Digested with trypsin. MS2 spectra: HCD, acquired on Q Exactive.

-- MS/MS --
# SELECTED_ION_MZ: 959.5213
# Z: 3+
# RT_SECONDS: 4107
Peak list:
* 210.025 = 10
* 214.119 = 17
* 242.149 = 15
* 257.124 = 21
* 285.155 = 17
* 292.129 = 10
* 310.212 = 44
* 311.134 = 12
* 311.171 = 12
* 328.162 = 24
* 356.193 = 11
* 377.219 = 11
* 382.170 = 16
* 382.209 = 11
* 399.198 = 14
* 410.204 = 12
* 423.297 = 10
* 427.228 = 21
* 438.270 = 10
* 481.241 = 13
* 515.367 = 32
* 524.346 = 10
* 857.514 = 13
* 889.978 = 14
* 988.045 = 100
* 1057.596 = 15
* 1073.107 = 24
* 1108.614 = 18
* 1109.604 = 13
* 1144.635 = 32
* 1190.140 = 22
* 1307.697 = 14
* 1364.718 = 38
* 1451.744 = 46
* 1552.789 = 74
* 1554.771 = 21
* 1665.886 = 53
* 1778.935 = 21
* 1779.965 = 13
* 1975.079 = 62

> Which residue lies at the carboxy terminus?
Arginine (R).

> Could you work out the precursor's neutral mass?
2875.542 Da, found by subtracting 1.00728 from the m/z and multiplying the difference by 3.

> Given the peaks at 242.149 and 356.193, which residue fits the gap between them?
It works out to 114.044, which fits asparagine (N) (residue mass 114.043).

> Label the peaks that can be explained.
  515.367 y4
  857.514 y7 +NID
  1057.596 y9 +AE
  1144.635 y10 +S
  1307.697 y11 +Y
  1364.718 y12 +G
  1451.744 y13 +S
  1552.789 y14 +T
  1665.886 y15 +I
  1778.935 y16 +I
  889.978 y16++
  1975.079 y18 +PV
  988.045 y18++
  1073.107 y20++ +GI
  1108.614 y21++ +A
  1190.140 y22++ +Y
  242.149 b3 +AAV
  356.193 b4 +N
  427.228 b5 +A
  410.204 b5-NH3
  481.241 b6-NH3
  214.119 internal-VN
  257.124 internal-NAA
  285.155 internal-AVN
  292.129 internal-YAG
  310.212 internal-IPV
  423.297 internal-IPVI
  524.346 internal-PVIIT

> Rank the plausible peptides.
AAVNAAYAGIPVIITSGYSAENIDKVLR
Estimated probability: 99%